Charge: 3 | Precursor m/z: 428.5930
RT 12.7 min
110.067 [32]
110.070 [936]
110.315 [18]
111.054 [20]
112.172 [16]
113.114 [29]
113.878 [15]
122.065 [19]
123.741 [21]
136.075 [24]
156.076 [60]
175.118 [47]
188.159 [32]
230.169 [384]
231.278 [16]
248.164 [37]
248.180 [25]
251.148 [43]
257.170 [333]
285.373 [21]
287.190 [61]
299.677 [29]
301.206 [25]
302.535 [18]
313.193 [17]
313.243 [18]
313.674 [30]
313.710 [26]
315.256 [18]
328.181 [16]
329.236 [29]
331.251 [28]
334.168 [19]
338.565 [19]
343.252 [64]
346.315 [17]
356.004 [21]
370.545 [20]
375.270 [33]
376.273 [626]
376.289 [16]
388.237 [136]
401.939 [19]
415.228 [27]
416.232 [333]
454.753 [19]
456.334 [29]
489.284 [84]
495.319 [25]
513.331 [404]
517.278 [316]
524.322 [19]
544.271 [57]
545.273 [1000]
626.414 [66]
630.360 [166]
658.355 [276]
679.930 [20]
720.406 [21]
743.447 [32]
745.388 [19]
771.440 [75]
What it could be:
1) [TMT6plex]-GEEIIHK[TMT6plex]: tentative
2) [TMT6plex]-GEEILHK[TMT6plex]: tentative
Precursor neutral mass: 1282.757 Da
What each peak is (first sequence):
110.067 [32] [n/a]
110.070 [936] [Imm-H]
110.315 [18] [n/a]
111.054 [20] [n/a]
112.172 [16] [n/a]
113.114 [29] [n/a]
113.878 [15] [n/a]
122.065 [19] [n/a]
123.741 [21] [n/a]
136.075 [24] [n/a]
156.076 [60] [n/a]
175.118 [47] [n/a]
188.159 [32] [n/a]
230.169 [384] [whole tag]
231.278 [16] [n/a]
248.164 [37] [n/a]
248.180 [25] [n/a]
251.148 [43] [IH internal]
257.170 [333] [y_2++]
285.373 [21] [n/a]
287.190 [61] [b_1+]
299.677 [29] [n/a]
301.206 [25] [n/a]
302.535 [18] [n/a]
313.193 [17] [n/a]
313.243 [18] [n/a]
313.674 [30] [n/a]
313.710 [26] [y_3++]
315.256 [18] [n/a]
328.181 [16] [n/a]
329.236 [29] [n/a]
331.251 [28] [n/a]
334.168 [19] [n/a]
338.565 [19] [n/a]
343.252 [64] [n/a]
346.315 [17] [n/a]
356.004 [21] [n/a]
370.545 [20] [n/a]
375.270 [33] [n/a]
376.273 [626] [y_1+]
376.289 [16] [n/a]
388.237 [136] [a_2+]
401.939 [19] [n/a]
415.228 [27] [n/a]
416.232 [333] [b_2+]
454.753 [19] [b_6++]
456.334 [29] [n/a]
489.284 [84] [n/a]
495.319 [25] [y_2-H2O+]
513.331 [404] [y_2+]
517.278 [316] [a_3+]
524.322 [19] [n/a]
544.271 [57] [n/a]
545.273 [1000] [b_3+]
626.414 [66] [y_3+]
630.360 [166] [a_4+]
658.355 [276] [b_4+]
679.930 [20] [n/a]
720.406 [21] [n/a]
743.447 [32] [a_5+]
745.388 [19] [n/a]
771.440 [75] [b_5+]

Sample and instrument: Proteolytic enzyme: trypsin. The spectra were recorded with HCD fragmentation.